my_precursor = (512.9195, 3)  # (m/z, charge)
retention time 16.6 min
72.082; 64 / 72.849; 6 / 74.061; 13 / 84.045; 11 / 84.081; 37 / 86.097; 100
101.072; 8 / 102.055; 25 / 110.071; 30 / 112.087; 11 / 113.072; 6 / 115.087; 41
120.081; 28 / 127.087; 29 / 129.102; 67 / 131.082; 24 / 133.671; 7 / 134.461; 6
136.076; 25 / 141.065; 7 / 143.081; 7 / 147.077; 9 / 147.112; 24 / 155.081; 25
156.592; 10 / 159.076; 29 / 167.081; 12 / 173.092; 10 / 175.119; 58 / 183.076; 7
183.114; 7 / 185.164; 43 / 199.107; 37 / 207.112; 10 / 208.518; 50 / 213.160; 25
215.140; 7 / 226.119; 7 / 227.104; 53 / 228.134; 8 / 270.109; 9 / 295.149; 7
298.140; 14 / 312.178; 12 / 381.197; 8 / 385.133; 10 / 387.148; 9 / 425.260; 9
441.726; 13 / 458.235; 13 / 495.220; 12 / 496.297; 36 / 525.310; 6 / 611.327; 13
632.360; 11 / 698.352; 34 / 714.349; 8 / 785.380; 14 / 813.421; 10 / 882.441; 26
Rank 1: AAPEAGGTPSSDAIHR, 0.99
Modifications: none
Bond coverage: 9 of 15
Measured neutral mass: 1535.737 Da
Order taken from the database: P3-T8
Marked peaks: 86.097 = imm(L/I), 175.119 = y1, 115.087 = a2, 496.297 = y4, 698.352 = y6, 110.071 = imm(H), 882.441 = y8, 102.055 = imm(E), 785.380 = y7, 298.140 = int(APE), 611.327 = y5, 74.061 = imm(T), 441.726 = y8²⁺, 312.178 = y2, 112.087 = imm(R-NH3), 84.045 = imm(E-H2O), 156.592 = y2²⁺, 425.260 = y3, 387.148 = int(PSSD), 295.149 = y2-NH3, 143.081 = b2

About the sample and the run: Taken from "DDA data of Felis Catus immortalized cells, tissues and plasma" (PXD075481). The sample was prepared from Felis catus. Conditions of this sample: material: brain tissue; health: healthy. The protein sample was treated with trypsin for digestion. Fragmentation: HCD; instrument: Q Exactive HF.